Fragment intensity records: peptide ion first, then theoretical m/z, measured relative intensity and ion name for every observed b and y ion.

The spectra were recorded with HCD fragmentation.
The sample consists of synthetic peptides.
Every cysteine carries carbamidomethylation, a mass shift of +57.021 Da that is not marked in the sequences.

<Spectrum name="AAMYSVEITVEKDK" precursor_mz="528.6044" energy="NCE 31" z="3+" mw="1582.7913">
<mz>143.081 147.113 262.140 274.122 360.200 390.235 416.742 481.264 519.277 530.798 574.314 618.346 655.846 719.393 721.366 756.884 832.477 961.520 1060.589 1147.620 1310.684</mz>
<intensity>4816 2680 1202 1329 413 1736 635 1767 3662 1782 5693 2359 9999 6562 4956 1326 5156 6923 1927 4223 493</intensity>
<ion>"b2" "y1" "y2" "b3" "y6++" "y3" "y7++" "y8++" "y4" "y9++" "y10++" "y5" "y11++" "y6" "y12++" "y13++" "y7" "y8" "y9" "y10" "y11"</ion>
</Spectrum>

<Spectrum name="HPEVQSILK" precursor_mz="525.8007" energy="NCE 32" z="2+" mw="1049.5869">
<mz>147.113 235.119 260.197 296.148 339.664 364.162 373.281 457.271 460.313 463.230 588.372 591.289 678.321 687.440 791.405 816.483 904.489 913.535</mz>
<intensity>4882 4956 4040 563 656 372 342 9999 1120 484 979 1086 3027 2761 2187 3130 1136 9311</intensity>
<ion>"y1" "b2" "y2" "b5++" "b6++" "b3" "y3" "y8++" "y4" "b4" "y5" "b5" "b6" "y6" "b7" "y7" "b8" "y8"</ion>
</Spectrum>

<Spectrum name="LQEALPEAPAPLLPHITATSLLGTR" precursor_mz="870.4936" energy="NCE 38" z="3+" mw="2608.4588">
<mz>175.119 242.150 333.188 371.193 442.230 446.272 555.314 559.356 585.336 633.862 646.388 690.404 747.436 789.438 795.472 818.473 879.517 915.036 919.521 1028.083 1032.605 1169.664 1266.716 1379.801 1492.885 1589.937 1660.974 1758.027</mz>
<intensity>920 5693 316 3181 2978 283 376 223 919 1626 295 183 388 755 1081 664 677 578 2372 684 1446 793 9999 1154 155 2245 421 889</intensity>
<ion>"y1" "b2" "y3" "b3" "b4" "y4" "b5" "y5" "y11++" "y12++" "y6" "y13++" "y7" "b15++" "y15++" "y8" "y17++" "y18++" "y9" "y20++" "y10" "y11" "y12" "y13" "y14" "y15" "y16" "y17"</ion>
</Spectrum>

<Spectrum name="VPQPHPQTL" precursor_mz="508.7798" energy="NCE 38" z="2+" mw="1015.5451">
<mz>132.102 197.128 233.150 325.187 361.208 392.709 422.240 458.261 559.299 595.320 656.352 692.373 784.410 820.431 917.484</mz>
<intensity>1058 1012 2081 781 526 214 284 9999 1027 1229 156 4604 211 377 1304</intensity>
<ion>"y1" "b2" "y2" "b3" "y3" "b7++" "b4" "y4" "b5" "y5" "b6" "y6" "b7" "y7" "y8"</ion>
</Spectrum>

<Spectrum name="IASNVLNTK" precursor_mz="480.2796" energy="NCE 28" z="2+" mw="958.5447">
<mz>147.113 185.128 248.160 272.160 362.203 386.203 388.219 423.738 475.287 485.272 574.356 688.399 775.431 846.468</mz>
<intensity>362 4135 410 401 1308 140 223 154 2273 391 1044 1300 9999 5610</intensity>
<ion>"y1" "b2" "y2" "b3" "y3" "b4" "y7++" "y8++" "y4" "b5" "y5" "y6" "y7" "y8"</ion>
</Spectrum>